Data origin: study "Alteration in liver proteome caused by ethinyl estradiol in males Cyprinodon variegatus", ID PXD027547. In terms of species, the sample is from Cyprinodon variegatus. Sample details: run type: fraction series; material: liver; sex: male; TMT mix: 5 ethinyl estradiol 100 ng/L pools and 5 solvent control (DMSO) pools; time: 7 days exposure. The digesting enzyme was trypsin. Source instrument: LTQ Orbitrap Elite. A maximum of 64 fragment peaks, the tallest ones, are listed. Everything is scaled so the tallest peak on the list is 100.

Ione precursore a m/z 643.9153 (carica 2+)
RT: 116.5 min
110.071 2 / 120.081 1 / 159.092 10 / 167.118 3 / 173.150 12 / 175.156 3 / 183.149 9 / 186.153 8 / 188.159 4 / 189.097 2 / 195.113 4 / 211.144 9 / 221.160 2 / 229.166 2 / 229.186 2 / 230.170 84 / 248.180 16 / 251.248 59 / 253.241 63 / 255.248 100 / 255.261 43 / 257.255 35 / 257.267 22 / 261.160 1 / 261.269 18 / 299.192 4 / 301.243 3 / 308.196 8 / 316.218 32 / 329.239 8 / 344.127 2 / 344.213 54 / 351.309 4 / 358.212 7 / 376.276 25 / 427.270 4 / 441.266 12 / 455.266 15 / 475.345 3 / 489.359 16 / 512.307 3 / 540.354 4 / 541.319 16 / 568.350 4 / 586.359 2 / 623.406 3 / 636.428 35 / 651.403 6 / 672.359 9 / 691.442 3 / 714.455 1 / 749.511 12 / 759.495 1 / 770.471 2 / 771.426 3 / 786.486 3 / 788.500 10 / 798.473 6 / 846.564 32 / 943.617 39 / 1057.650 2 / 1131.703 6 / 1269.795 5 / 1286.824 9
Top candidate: [+229.1629]-NPPIFLK[+229.1629]
Confidence in the match: almost certain
Modified residues: a TMT 6/10/11-plex tag on the N-terminus and a TMT 6/10/11-plex tag on K7
Calculated monoisotopic mass: 1285.8164 Da
Precursor mass error: -0.3 ppm
Explained intensity: 43%
Bond coverage: 6 of 6
Species: Cyprinodon variegatus
Precursor neutral mass: 1285.816 Da
Order not shown by the fragments: none
Fragment ions:
110.071 2 n/a / 120.081 1 F immonium / 159.092 10 n/a / 167.118 3 n/a / 173.150 12 n/a / 175.156 3 n/a / 183.149 9 n/a / 186.153 8 n/a / 188.159 4 n/a / 189.097 2 n/a / 195.113 4 n/a / 211.144 9 n/a / 221.160 2 n/a / 229.166 2 n/a / 229.186 2 n/a / 230.170 84 tag ion / 248.180 16 n/a / 251.248 59 n/a / 253.241 63 n/a / 255.248 100 n/a / 255.261 43 n/a / 257.255 35 n/a / 257.267 22 n/a / 261.160 1 n/a / 261.269 18 n/a / 299.192 4 n/a / 301.243 3 n/a / 308.196 8 int. PPI / 316.218 32 a1 / 329.239 8 n/a / 344.127 2 n/a / 344.213 54 b1 / 351.309 4 n/a / 358.212 7 int. PIF / 376.276 25 y1 / 427.270 4 n/a / 441.266 12 b2 / 455.266 15 int. PPIF / 475.345 3 n/a / 489.359 16 y2 / 512.307 3 n/a / 540.354 4 n/a / 541.319 16 n/a / 568.350 4 int. PPIFL / 586.359 2 n/a / 623.406 3 a4 / 636.428 35 y3 / 651.403 6 b4 / 672.359 9 n/a / 691.442 3 n/a / 714.455 1 n/a / 749.511 12 y4 / 759.495 1 n/a / 770.471 2 a5 / 771.426 3 n/a / 786.486 3 n/a / 788.500 10 n/a / 798.473 6 b5 / 846.564 32 y5 / 943.617 39 y6 / 1057.650 2 n/a / 1131.703 6 n/a / 1269.795 5 n/a / 1286.824 9 prec